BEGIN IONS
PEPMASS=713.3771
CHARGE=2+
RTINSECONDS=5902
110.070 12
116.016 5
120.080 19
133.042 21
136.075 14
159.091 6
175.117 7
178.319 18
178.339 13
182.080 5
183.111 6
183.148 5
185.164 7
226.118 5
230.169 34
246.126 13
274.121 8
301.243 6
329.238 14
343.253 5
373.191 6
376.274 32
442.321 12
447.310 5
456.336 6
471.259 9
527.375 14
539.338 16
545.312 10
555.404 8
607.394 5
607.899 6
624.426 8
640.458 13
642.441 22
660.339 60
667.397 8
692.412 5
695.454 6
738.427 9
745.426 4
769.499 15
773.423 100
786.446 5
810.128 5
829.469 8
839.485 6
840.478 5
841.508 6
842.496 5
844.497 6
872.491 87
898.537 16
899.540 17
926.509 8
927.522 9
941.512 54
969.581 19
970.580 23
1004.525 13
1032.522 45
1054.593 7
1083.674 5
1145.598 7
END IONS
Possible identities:
1. [TMT6plex]-VTDDLVC[Carbamidomethyl]LVY, probability 99%
Modifications: a TMT 6/10/11-plex tag on the N-terminus and carbamidomethylation on C7; Elemental formula: C61[13C]4H105N12[15N]O20S; Explained intensity: 45%; Bond coverage: 8 of 9; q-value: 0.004; Protein match: Signal recognition particle 9 kDa protein (SRP9, P49458); Position in protein: 42-51; Taxon: Homo sapiens
Explained peaks: 133.04 = imm(C(cam)); 136.08 = imm(Y); 182.08 = y1; 230.17 = intact tag; 301.24 = a1; 329.24 = b1; 373.19 = internal LVC[Carbamidomethyl]; 545.31 = b3; 660.34 = b4; 745.43 = a5; 773.42 = b5; 844.50 = a6; 872.49 = b6; 1004.53 = a7; 1032.52 = b7; 1145.60 = b8

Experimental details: Sample origin: Homo sapiens. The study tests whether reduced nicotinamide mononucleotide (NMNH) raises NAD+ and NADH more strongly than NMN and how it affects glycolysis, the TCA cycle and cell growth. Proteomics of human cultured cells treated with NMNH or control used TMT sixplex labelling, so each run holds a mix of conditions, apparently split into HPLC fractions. Experimental condition: material: cultured cells. enzyme=trypsin. The measurements used Orbitrap Fusion Lumos as the mass spectrometer and HCD for fragmentation.